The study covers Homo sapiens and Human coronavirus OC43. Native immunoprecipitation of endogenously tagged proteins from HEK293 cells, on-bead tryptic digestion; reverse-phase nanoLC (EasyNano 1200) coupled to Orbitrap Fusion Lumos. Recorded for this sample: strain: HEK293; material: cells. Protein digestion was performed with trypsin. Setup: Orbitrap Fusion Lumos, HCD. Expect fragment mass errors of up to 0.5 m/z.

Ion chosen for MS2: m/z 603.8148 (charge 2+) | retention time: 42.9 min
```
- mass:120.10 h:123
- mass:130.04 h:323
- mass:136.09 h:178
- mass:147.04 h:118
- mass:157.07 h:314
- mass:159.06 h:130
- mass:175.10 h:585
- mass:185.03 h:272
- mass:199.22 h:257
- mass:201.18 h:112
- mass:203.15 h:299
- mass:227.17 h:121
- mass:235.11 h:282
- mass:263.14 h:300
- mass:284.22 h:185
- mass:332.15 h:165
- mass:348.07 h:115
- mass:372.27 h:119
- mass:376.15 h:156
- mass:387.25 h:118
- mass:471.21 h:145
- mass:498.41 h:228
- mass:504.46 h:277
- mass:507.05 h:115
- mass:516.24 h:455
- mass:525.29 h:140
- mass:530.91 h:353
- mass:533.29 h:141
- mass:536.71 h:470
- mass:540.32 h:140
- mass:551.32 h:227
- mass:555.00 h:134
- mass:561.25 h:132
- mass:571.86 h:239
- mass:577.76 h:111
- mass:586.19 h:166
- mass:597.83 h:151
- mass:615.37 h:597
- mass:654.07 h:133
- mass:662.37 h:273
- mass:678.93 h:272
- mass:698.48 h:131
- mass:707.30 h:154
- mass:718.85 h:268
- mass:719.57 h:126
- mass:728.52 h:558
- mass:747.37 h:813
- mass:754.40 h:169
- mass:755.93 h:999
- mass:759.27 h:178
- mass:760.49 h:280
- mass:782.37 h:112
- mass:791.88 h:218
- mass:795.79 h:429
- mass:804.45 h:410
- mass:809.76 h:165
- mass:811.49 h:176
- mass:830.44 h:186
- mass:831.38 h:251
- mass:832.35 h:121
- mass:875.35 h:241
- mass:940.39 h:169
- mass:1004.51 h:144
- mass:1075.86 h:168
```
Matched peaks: {"387.25": "y3 +LVR", "516.24": "y4 +E", "615.37": "y5 +V", "728.52": "y6 +L", "875.35": "y7 +M(ox)", "1004.51": "y8 +E", "203.15": "b2 +MA", "332.15": "b3 +E", "157.07": "y1-H2O", "185.03": "b2-H2O", "175.10": "y1 or a2"}
What it could be:
1. MAEM(ox)LVELVR (very high, 99%)
PTMs: oxidation on M4; Monoisotopic mass: 1205.6148 Da; Error: +0.2 ppm; Matched intensity: 24%; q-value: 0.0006; Protein: MORF4 family-associated protein 1 (MRFAP1, Q9Y605); Residues whose order the peaks leave open: M1-A2, L8-R10